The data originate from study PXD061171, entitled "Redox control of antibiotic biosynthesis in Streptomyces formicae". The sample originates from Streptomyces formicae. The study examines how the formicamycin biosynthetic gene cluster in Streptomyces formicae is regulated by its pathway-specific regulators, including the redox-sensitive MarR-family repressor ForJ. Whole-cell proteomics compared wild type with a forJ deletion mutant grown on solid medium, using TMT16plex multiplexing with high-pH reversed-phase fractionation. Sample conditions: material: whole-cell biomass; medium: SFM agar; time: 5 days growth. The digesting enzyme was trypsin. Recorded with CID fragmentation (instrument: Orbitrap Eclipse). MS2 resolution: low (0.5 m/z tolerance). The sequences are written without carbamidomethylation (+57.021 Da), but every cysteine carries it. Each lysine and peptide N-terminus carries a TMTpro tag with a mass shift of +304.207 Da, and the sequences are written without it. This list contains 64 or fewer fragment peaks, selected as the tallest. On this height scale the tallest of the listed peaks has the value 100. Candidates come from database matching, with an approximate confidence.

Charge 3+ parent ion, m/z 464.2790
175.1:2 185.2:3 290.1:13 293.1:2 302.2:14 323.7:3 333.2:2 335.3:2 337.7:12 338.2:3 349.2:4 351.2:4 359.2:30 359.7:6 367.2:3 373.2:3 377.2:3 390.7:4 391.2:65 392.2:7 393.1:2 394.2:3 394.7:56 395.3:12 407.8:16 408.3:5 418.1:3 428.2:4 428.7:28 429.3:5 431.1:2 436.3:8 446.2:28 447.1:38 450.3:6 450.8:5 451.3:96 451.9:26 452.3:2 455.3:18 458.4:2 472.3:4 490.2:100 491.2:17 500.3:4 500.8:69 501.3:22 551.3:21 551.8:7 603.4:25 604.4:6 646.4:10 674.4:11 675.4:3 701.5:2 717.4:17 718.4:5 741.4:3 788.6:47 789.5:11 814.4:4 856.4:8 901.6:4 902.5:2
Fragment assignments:
175.1,y1
290.1,y2
302.2,y5++
337.7,y6++
391.2,y3
392.2,y3 isotope
394.7,b5++
451.3,b6++
472.3,y4-H2O
490.2,y4
491.2,y4 isotope
500.8,b7++
551.3,b8++
603.4,y5
604.4,y5 isotope
646.4,b3
674.4,y6
675.4,y6 isotope
717.4,b4
718.4,b4 isotope
788.6,b5
789.5,b5 isotope
901.6,b6
902.5,b6 isotope
Suggested sequence: LDLAALVTDR
P(correct): 99%
Runners-up: n/a
Modified residues: only the fixed ones; Error: -0.0 ppm; Cleavages seen: 7 of 9; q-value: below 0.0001; From protein: Putative alcohol dehydrogenase (Zinc-binding) (KY5_1574c, A0A291Q4R9); Residues: 325-334; Organism: Streptomyces formicae; Neutral mass: 1389.815 Da; Stretches of unproven order: L1-L3